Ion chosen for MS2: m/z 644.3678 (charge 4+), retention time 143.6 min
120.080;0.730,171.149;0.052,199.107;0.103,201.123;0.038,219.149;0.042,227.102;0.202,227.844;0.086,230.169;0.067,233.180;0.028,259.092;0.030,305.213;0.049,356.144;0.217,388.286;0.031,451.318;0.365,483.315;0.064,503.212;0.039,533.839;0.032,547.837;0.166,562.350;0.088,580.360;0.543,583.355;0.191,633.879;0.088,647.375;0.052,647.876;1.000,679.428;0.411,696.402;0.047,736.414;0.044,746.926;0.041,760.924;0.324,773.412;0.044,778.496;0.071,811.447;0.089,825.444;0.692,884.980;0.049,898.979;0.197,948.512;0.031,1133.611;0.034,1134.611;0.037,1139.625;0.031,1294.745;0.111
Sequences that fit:
- [+304.2071]-K[+304.2071]VEEAEPEEFVVEK[+304.2071] | very high, 99%
Modifications: a TMTpro tag on the N-terminus, a TMTpro tag on K1 and a TMTpro tag on K14 | Calculated mass: 2573.4410 Da | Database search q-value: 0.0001 | Species: Homo sapiens | Observed mass: 2573.442 Da
Matched peaks: y1 451.318, y2 580.360, y3 679.428, y4 778.496, b3^2+ 483.315, b4^2+ 547.837, b5^2+ 583.355, b6 1294.745, b6^2+ 647.876, b7^2+ 696.402, b8^2+ 760.924, b9^2+ 825.444, b10^2+ 898.979, b11^2+ 948.512, y2-H2O 562.350, int(EP-CO) 199.107, int(EP) 227.102, int(EE) 259.092, int(EPE) 356.144, int(PEEF) 503.212, Imm-F 120.080, intact tag 305.213

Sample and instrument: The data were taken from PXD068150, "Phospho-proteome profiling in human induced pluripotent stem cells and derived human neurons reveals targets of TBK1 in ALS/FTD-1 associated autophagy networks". Organism(s): Homo sapiens. Digestion: trypsin. Tandem mass spectra were obtained by HCD.